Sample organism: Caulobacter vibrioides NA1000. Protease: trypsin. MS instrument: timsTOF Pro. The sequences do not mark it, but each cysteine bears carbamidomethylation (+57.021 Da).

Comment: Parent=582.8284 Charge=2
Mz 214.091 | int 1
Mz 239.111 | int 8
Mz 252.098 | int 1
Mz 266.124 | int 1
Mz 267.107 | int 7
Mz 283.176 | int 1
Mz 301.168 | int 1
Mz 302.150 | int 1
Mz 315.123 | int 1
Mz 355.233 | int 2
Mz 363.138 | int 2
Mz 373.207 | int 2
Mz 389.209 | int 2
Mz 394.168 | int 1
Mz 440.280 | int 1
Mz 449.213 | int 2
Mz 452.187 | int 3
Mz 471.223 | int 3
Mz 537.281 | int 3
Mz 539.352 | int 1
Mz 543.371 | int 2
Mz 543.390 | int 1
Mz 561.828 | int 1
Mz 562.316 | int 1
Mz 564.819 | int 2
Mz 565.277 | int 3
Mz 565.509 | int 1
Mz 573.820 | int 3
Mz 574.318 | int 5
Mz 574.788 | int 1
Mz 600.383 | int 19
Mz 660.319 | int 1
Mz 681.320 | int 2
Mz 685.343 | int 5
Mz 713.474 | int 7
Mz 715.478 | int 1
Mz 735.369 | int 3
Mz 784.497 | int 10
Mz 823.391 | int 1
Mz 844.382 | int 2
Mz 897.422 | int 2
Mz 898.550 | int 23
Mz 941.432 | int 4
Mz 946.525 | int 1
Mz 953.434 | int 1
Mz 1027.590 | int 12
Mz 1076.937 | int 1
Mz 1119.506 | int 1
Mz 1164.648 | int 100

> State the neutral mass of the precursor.
Taking the proton mass 1.00728 off the m/z and then multiplying by 2 gives 1163.642 Da.

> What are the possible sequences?
HENAIGLIAAR 0.99

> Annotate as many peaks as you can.
a2 239.111, b2 267.107, internal AIGL 355.233, b3-H2O 363.138, b4 452.187, a5 537.281, y5 543.371, b5 565.277, prec-H2O++ 573.820, prec-NH3++ 574.318, y6 600.383, y7 713.474, b7 735.369, y8 784.497, y9 898.550, y10 1027.590, prec 1164.648

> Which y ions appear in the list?
y5, y6, y7, y8, y9 and y10.